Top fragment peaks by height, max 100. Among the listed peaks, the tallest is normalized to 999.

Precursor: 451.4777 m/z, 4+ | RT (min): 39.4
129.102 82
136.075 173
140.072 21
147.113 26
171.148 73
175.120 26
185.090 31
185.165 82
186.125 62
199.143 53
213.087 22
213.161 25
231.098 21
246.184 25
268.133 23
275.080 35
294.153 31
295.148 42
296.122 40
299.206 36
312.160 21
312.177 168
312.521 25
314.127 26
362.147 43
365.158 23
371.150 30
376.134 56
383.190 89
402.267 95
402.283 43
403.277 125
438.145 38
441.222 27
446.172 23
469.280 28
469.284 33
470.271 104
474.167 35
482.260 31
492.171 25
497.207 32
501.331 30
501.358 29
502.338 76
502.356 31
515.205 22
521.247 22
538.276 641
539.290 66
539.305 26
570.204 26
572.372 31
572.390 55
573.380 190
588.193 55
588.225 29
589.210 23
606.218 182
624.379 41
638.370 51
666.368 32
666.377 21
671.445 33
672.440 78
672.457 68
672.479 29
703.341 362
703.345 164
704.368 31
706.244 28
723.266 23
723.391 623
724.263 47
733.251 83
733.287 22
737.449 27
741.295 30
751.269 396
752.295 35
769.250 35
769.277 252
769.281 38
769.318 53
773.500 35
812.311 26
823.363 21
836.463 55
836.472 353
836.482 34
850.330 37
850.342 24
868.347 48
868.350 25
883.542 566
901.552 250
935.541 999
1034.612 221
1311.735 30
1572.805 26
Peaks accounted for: Y immonium 136.075 | int. VV-CO 171.148 | y1 175.120 | int. VI-CO 185.165 | int. GK 186.125 | int. VV 199.143 | b2-H2O 213.087 | int. VI 213.161 | b2 231.098 | int. C[Carbamidomethyl]N 275.080 | y2-NH3 295.148 | int. IGK 299.206 | y2 312.177 | y8³⁺ 312.521 | int. C[Carbamidomethyl]NY 438.145 | y3 441.222 | b4-H2O 474.167 | b4 492.171 | y4-NH3 521.247 | y4 538.276 | b5 606.218 | y5 666.368 | y6 723.391 | b6-H2O 751.269 | b6 769.281 | y7 836.472 | b7-H2O 850.342 | b7 868.350 | y8 935.541 | y9 1034.612 | y11 1311.735 | y13 1572.805
Call: ETTC[Carbamidomethyl]NYVVIGKPEHR - confident, 99%
Error: +2.0 ppm
Explained intensity: 51%
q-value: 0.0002
Observed mass: 1801.882 Da
Order taken from the database: E1-T2, T3-C4

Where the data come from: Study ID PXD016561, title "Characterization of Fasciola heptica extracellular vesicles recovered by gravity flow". Sample from Fasciola hepatica. Sample details: material: extracellular vesicles from excretory-secretory products; time: adult stage, 5 h culture; extract: gravity flow dialysis isolation. The protease here was trypsin.